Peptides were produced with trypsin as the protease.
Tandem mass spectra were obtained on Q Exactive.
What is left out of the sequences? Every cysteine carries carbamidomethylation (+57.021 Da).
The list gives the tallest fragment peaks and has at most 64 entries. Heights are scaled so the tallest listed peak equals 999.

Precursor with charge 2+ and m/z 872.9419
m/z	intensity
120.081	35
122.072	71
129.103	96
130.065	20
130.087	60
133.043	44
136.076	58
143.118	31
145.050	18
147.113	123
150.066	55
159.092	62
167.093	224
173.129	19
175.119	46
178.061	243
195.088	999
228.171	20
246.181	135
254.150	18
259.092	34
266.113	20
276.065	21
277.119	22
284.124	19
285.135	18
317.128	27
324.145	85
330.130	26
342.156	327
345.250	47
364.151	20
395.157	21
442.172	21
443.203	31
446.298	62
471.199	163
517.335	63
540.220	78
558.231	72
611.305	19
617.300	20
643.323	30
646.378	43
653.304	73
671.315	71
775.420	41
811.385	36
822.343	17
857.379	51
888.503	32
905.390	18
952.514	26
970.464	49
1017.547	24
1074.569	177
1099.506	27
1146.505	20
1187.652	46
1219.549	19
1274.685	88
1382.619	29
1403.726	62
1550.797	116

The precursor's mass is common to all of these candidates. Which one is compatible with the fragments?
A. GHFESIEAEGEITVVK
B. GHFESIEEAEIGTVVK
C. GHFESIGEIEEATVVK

Answer C: GHFESIGEIEEATVVK.

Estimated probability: 0.99
Ion assignments: 147.11 [y(1)]; 246.18 [y(2)]; 345.25 [y(3)]; 446.30 [y(4)]; 517.34 [y(5)]; 646.38 [y(6)]; 775.42 [y(7)]; 888.50 [y(8)]; 1017.55 [y(9)]; 1074.57 [y(10)]; 1187.65 [y(11)]; 1274.69 [y(12)]; 1403.73 [y(13)]; 1550.80 [y(14)]; 195.09 [b(2)]; 342.16 [b(3)]; 471.20 [b(4)]; 558.23 [b(5)]; 671.32 [b(6)]; 857.38 [b(8)]; 970.46 [b(9)]; 1099.51 [b(10)]; 129.10 [y(1)-H2O]; 130.09 [y(1)-NH3]; 228.17 [y(2)-H2O]; 324.15 [b(3)-H2O]; 540.22 [b(5)-H2O]; 653.30 [b(6)-H2O]; 1382.62 [b(13)-H2O]; 167.09 [a(2)]; 443.20 [a(4)]; 643.32 [a(6)]; 259.09 [EE internal]; 277.12 [FE internal]; 285.14 [HF internal]; 330.13 [EEA internal]; 364.15 [FES internal]; 120.08 [F immonium]